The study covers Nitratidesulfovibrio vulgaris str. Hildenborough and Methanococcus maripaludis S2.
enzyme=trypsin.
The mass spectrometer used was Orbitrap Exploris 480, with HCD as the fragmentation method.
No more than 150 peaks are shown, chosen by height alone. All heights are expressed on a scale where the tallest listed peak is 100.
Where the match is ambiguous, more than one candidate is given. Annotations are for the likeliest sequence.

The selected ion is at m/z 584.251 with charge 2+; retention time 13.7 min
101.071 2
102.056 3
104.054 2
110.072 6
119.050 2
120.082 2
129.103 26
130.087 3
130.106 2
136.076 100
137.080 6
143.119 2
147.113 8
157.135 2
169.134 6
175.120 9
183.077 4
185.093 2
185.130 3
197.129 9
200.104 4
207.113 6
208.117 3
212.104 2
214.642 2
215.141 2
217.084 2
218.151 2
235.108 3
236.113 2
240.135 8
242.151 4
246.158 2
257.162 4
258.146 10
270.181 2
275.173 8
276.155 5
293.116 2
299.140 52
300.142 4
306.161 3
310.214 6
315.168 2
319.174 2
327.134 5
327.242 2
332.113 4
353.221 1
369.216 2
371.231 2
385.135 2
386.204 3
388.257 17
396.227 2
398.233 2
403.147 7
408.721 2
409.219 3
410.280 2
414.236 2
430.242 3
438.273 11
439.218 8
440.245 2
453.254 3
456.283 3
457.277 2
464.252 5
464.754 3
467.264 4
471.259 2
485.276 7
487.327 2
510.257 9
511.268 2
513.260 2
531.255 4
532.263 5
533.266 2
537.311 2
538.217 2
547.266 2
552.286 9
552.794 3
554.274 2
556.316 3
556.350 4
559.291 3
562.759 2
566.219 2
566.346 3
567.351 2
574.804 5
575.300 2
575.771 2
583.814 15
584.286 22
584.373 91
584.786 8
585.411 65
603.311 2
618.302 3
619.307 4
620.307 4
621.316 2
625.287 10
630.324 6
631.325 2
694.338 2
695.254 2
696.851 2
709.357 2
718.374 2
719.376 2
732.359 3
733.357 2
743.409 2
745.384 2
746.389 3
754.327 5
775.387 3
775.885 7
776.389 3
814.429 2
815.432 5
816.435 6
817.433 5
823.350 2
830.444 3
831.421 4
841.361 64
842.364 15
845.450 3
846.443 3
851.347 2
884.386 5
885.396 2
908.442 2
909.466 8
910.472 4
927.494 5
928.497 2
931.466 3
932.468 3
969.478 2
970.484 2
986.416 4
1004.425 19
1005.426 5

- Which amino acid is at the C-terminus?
  K, lysine.

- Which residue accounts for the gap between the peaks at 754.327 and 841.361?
  The gap comes to 87.034. The residue that fits is serine (S), residue mass 87.032.

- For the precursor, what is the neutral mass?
  Multiplying (m/z − 1.00728) by 2 gives a neutral mass of 1166.487 Da.

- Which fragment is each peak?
  136.08 Y immonium | 841.36 y7+ | 299.14 a2+ | 129.10 y1-H2O+ | 1004.43 y8+ | 842.36 y7+ isotope | 258.15 y2-H2O+ | 625.29 y5+ | 510.26 y4+ | 439.22 y3+ | 147.11 y1+ | 403.15 internal-SEDA | 207.11 internal-AY-CO | 137.08 Y immonium isotope | 754.33 y6+ | 276.16 y2+ | 1005.43 y8+ isotope | 327.13 b2+ | 300.14 a2+ isotope | 986.42 y8-H2O+ | 235.11 internal-AY | 130.09 y1-NH3+ | 102.06 E immonium | 823.35 y7-H2O+ | 130.11 y1-H2O+ isotope | 293.12 internal-YE | 217.08 internal-SE

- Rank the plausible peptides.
  1. YYSEDAYEK (near certain)

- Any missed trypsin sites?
  Zero.

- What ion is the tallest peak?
  The signal at m/z 136.076 is annotated Y immonium: the immonium ion of tyrosine.